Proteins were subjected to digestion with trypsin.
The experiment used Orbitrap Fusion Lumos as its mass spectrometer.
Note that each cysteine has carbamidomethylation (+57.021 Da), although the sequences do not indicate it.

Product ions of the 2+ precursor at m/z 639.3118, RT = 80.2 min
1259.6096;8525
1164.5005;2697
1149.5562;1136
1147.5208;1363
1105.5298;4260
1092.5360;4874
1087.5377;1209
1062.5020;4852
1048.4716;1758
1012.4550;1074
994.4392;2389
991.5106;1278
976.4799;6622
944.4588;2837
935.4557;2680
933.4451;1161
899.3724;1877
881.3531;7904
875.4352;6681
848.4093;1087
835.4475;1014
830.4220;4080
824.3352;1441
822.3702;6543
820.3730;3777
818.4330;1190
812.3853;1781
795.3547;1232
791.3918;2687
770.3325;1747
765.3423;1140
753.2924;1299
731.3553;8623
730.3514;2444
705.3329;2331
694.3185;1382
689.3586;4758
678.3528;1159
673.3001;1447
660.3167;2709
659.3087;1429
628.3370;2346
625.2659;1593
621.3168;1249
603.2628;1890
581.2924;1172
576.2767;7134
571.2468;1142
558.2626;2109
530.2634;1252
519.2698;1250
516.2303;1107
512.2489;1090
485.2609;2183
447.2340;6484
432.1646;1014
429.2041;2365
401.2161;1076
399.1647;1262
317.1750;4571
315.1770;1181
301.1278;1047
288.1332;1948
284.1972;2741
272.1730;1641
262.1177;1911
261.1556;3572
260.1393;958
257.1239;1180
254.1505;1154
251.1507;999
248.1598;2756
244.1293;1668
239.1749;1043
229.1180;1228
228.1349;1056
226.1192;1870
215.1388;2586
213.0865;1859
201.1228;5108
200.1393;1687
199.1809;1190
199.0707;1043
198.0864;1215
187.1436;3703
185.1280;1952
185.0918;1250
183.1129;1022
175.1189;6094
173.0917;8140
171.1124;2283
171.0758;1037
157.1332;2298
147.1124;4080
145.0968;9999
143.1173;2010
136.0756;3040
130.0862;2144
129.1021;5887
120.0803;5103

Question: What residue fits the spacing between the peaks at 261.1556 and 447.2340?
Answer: A difference of 186.0784 is observed; it matches tryptophan (W), residue mass 186.0793.

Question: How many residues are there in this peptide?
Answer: Length: 10 residues.

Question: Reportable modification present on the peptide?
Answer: No, nothing to report.

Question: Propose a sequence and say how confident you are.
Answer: TAETWLEWNK, 0.99

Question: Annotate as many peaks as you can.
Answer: 145.10 -> a2, 173.09 -> b2, 576.28 -> y4, 875.44 -> y6, 976.48 -> y7, 447.23 -> y3, 129.10 -> y1-H2O, 689.36 -> y5, 1105.53 -> y8, 147.11 -> y1, 261.16 -> y2, 130.09 -> y1-NH3, 558.26 -> y4-H2O, 244.13 -> y2-NH3, 530.26 -> int(ETWL), 571.25 -> b5-H2O, 401.22 -> int(TWL)